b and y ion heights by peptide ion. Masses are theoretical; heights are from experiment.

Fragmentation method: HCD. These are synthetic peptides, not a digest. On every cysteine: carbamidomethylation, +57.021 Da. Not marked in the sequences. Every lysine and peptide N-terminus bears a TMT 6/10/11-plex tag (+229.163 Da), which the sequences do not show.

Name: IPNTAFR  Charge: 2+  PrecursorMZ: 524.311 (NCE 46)
mass=726.43;height=5 b5
mass=705.37;height=67 y6
mass=655.40;height=20 b4
mass=608.32;height=9 y5
mass=554.35;height=37 b3
mass=494.27;height=9 y4
mass=440.31;height=3 b2
mass=393.22;height=10 y3
mass=343.25;height=100 b1
mass=322.19;height=11 y2
mass=175.12;height=84 y1

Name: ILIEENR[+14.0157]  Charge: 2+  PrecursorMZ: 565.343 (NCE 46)
mass=827.51;height=4 b5
mass=787.43;height=17 y6
mass=698.46;height=31 b4
mass=674.35;height=10 y5
mass=569.42;height=34 b3
mass=561.26;height=9 y4
mass=456.34;height=98 b2
mass=432.22;height=22 y3
mass=343.25;height=100 b1
mass=303.18;height=57 y2
mass=189.13;height=90 y1

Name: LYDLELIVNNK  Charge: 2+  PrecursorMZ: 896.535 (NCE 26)
mass=1449.82;height=28 y10
mass=1416.79;height=7 b10
mass=1302.75;height=10 b9
mass=1286.75;height=16 y9
mass=1188.71;height=29 b8
mass=1171.72;height=72 y8
mass=1089.64;height=43 b7
mass=1058.64;height=22 y7
mass=976.56;height=35 b6
mass=929.60;height=29 y6
mass=863.47;height=37 b5
mass=816.51;height=28 y5
mass=734.43;height=18 b4
mass=703.43;height=48 y4
mass=621.34;height=100 b3
mass=604.36;height=43 y3
mass=506.32;height=21 b2
mass=490.32;height=14 y2
mass=376.28;height=15 y1
mass=343.25;height=38 b1

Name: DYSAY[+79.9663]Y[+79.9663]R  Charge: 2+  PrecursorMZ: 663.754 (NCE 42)
mass=982.31;height=31 y6
mass=909.36;height=19 b5
mass=819.25;height=13 y5
mass=732.22;height=10 y4
mass=666.33;height=63 b4
mass=661.18;height=6 y3
mass=595.29;height=46 b3
mass=508.26;height=29 b2
mass=418.15;height=12 y2
mass=345.20;height=100 b1
mass=175.12;height=72 y1

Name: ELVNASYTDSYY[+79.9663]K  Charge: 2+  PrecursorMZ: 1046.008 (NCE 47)
mass=869.40;height=2 y4
mass=843.48;height=2 b6
mass=782.37;height=1 y3
mass=756.45;height=4 b5
mass=685.41;height=12 b4
mass=619.31;height=3 y2
mass=571.37;height=14 b3
mass=472.30;height=42 b2
mass=376.28;height=13 y1
mass=359.21;height=100 b1

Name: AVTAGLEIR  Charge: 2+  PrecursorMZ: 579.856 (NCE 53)
mass=871.51;height=3 b7
mass=759.44;height=3 y7
mass=742.47;height=12 b6
mass=629.38;height=75 b5
mass=587.35;height=4 y5
mass=572.36;height=34 b4
mass=501.32;height=42 b3
mass=400.28;height=45 b2
mass=301.21;height=81 b1
mass=288.20;height=63 y2
mass=175.12;height=100 y1